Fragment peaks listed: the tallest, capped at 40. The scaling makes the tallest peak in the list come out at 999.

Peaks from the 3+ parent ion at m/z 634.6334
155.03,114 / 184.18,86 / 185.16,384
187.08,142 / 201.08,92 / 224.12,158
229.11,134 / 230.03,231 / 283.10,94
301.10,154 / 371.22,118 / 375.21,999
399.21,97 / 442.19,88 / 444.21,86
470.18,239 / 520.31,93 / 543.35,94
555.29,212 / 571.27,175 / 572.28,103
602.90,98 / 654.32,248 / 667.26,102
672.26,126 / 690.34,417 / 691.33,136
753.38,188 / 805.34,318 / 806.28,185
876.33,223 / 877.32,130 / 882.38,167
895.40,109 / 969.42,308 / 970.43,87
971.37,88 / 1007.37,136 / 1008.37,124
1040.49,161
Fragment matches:
y1 +R[+10.0083] 185.16
y3 +VD 399.21
y4 +A 470.18
y6 +GY 690.34
y7 +D 805.34
y8 +A 876.33
y9 +M 1007.37
b2 +SK[+8.0142] 224.12
b6 520.31
b7 +M[+15.9949] 667.26
b9 +VE 895.40
y2-NH3 283.10
y6-H2O 672.26
y6 isotope 691.33
y7 isotope 806.28
y8 isotope 877.32
Best candidate: SK[+8.0142]PGAAM[+15.9949]VEMADGYAVDR[+10.0083]
Estimated probability: 0.99
Intensity explained: 41%; Protein: Heterogeneous nuclear ribonucleoprotein L (HNRNPL, P14866); Organism: Homo sapiens

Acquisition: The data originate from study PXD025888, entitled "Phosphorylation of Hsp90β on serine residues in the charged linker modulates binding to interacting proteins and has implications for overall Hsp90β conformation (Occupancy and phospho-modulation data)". This one is from Homo sapiens. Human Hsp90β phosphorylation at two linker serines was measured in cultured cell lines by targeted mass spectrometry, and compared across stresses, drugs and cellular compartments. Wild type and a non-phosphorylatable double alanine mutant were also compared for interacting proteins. Acquired on Orbitrap Fusion. Fragment tolerance: 0.5 m/z.